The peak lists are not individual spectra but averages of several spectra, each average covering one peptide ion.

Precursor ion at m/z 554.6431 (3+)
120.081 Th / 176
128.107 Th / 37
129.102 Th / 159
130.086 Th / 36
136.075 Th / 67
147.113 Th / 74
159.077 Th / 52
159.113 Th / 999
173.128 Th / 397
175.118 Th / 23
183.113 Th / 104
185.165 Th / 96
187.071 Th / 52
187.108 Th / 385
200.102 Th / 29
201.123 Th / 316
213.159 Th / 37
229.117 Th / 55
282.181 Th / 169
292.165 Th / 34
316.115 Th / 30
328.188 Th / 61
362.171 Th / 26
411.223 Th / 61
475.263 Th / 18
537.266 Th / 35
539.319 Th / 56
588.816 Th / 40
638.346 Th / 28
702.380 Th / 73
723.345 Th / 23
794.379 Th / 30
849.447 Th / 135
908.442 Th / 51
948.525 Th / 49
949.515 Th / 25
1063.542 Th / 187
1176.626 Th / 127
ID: SVVTVIDVFYKYTK - 0.99
Modifications: none; Elemental formula: C80H124N16O22; Theoretical neutral mass: 1660.9076 Da; Taxon: Homo sapiens; Order not shown by the fragments: S1-V2, V3-T4, Y12-T13
Labelled peaks: 120.081 = immonium F, 129.102 = y1-H2O, 130.086 = y1-NH3, 136.075 = immonium Y, 147.113 = y1, 159.113 = a2, 173.128 = VT-CO internal, 183.113 = VT-H2O internal, 185.165 = VI-CO internal, 187.108 = b2, 201.123 = VT internal, 213.159 = VI internal, 229.117 = ID internal, 292.165 = YK internal, 328.188 = VID internal, 362.171 = DVF internal, 411.223 = y3, 539.319 = y4, 588.816 = y9^2+, 638.346 = y10^2+, 702.380 = y5, 849.447 = y6, 948.525 = y7, 949.515 = y7 iso1, 1063.542 = y8, 1176.626 = y9

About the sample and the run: Taxon: Homo sapiens. Peptides were fragmented with HCD.